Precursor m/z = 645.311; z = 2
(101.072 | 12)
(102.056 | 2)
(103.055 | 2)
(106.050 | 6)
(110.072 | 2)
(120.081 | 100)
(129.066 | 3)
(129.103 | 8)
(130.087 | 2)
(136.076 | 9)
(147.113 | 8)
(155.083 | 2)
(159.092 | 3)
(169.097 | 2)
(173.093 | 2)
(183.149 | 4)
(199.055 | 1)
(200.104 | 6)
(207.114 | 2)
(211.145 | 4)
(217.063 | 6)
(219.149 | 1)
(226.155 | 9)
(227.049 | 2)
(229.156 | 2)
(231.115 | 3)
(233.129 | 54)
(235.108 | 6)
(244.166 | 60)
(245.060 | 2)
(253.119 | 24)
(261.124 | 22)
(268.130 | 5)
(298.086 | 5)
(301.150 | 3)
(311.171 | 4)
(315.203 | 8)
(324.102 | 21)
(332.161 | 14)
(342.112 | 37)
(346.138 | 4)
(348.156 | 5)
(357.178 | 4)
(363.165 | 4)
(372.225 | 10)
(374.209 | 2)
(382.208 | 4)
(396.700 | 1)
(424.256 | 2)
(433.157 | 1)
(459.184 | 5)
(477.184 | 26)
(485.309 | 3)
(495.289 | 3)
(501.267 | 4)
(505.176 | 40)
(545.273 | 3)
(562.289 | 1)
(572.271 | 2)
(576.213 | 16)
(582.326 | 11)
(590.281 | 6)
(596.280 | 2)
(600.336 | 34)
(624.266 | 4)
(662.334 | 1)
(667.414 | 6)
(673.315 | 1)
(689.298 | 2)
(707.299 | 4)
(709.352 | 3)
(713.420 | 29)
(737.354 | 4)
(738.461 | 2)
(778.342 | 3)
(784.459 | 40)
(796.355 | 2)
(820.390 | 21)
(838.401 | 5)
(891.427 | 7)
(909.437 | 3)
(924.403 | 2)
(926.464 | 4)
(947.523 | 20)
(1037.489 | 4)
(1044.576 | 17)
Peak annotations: 106.050 -> y1+; 253.119 -> y2+; 211.145 -> b2+; 374.209 -> b3+; 590.281 -> b5+; 737.354 -> b6+; 838.401 -> b7+; 909.437 -> b8+; 1037.489 -> b9+; 235.108 -> y2-H2O+; 363.165 -> y3-H2O+; 572.271 -> b5-H2O+; 820.390 -> b7-H2O+; 891.427 -> b8-H2O+; 183.149 -> a2+; 562.289 -> a5+; 301.150 -> internal-TAQ; 348.156 -> internal-PYS; 624.266 -> internal-PYSEF; 101.072 -> Imm-Q; 102.056 -> Imm-E; 120.081 -> Imm-F; 136.076 -> Imm-Y
Proposed peptide: LPYSEFTAQFS
Certainty: 0.95
Mods: none | Molecular formula: C61H84N12O19 | Theoretical neutral mass: 1288.5976 Da | Share of listed intensity explained: 28% | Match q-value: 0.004 | From protein: Biotin carboxylase (SMACR_09567, A0A8S8ZG96) | Residues: 830-840 | Protein's organism: Sordaria macrospora | Peptide ends: one end was not made by the enzyme

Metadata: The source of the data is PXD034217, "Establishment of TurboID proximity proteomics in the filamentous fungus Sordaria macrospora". organism=Sordaria macrospora. The sample: material: mycelium; medium: Sordaria Westergaard's medium with 50 nM biotin and 40 mg/L arginine; time: 4 days growth; treatment: biotin boost 10 µM, 30 min; extract: biotin affinity purification (Strep-Tactin). Digestion protease: trypsin. Tandem mass spectra were obtained on Q Exactive HF. Where isotope peaks gave a fragment's charge, it was converted to its singly charged m/z.